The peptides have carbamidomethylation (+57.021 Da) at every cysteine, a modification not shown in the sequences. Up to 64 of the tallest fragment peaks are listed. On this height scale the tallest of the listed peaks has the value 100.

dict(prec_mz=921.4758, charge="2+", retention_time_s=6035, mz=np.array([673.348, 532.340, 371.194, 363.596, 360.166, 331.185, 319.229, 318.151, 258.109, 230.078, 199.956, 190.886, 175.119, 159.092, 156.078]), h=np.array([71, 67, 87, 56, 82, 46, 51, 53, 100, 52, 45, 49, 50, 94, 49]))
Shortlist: unassigned

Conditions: Organism(s): Madurella mycetomatis. Recorded for this sample: strain: MM55; material: mycelia; treatment: iron limitation; time: 7 days; medium: iron-deplete yeast nitrogen base with glucose and glutamine, pH 6.5; extract: SDS lysate, FASP tryptic digest. The proteins underwent trypsin digestion. Precursors were fragmented using HCD; instrument: Q Exactive.